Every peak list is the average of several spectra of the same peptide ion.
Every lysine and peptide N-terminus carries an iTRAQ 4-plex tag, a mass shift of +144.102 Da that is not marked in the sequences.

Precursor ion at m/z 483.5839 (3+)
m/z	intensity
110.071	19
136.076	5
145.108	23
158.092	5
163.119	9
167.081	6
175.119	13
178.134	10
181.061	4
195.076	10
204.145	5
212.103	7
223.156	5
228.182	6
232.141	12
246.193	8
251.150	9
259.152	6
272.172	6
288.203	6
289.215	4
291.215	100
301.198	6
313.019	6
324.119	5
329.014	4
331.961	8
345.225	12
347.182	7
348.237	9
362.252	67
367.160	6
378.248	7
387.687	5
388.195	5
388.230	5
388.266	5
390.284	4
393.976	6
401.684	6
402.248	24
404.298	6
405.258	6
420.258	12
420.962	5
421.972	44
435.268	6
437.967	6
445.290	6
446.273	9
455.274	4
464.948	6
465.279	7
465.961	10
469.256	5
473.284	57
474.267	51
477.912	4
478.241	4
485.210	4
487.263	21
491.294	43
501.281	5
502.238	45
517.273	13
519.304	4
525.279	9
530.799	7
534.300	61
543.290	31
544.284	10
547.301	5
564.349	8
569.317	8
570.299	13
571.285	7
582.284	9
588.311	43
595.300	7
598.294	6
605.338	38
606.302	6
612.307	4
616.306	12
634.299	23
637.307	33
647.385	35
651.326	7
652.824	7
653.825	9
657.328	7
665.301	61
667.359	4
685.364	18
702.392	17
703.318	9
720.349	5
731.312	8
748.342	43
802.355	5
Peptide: NENYHINEK, 99%
Modified residues: only the fixed ones; Chemical formula: C57[13C]6H97N17[15N]2O20; Monoisotopic mass: 1447.7299 Da; Share of listed intensity explained: 32%; Residues whose order the peaks leave open: none
Identified fragments:
- y1, 291.215
- y2, 420.258
- y3, 534.300
- y4, 647.385
- b1, 259.152
- b2, 388.195
- b3, 502.238
- b4, 665.301
- b5, 802.355
- b5++, 401.684
- y2-H2O, 402.248
- y3-NH3, 517.273
- b3-NH3, 485.210
- a4, 637.307
- precursor-NH3+++, 477.912
- imm(H), 110.071
- imm(Y), 136.076
- intact tag, 145.108
- precursor-NH3+++ iso1, 478.241

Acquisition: Sampled organism(s): Plasmodium falciparum. Fragmentation method: HCD.